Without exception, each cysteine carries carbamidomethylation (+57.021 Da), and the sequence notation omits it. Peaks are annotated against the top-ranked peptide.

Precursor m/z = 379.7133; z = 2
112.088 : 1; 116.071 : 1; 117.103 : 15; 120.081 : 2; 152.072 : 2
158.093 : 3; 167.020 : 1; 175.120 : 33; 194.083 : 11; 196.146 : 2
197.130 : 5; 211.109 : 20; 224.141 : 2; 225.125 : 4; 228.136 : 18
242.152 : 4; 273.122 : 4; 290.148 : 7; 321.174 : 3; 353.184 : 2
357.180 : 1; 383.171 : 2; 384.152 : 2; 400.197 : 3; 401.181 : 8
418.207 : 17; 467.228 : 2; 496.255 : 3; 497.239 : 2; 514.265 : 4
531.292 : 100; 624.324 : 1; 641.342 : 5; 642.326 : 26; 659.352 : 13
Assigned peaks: {"y1": 175.120, "y2": 290.148, "y3": 418.207, "y4": 531.292, "y5": 659.352, "b2": 228.136, "y1-NH3": 158.093, "y2-NH3": 273.122, "y3-H2O": 400.197, "y3-NH3": 401.181, "y4-NH3": 514.265, "y5-H2O": 641.342, "y5-NH3": 642.326, "y5-H2O^2": 321.174, "b2-NH3": 211.109, "int. QL": 242.152, "int. LQD": 357.180, "imm R-NH3": 112.088}
Leading candidate: VQLQDR - high, 99%
Precursor mass error: +5.0 ppm
Backbone bonds with an ion: 5 of 5
Protein's organism: Homo sapiens
Neutral mass: 757.412 Da
Residues the ladder does not order: none

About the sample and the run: The specimen is from Homo sapiens. The proteins were cleaved with trypsin. The experiment used HCD for fragmentation.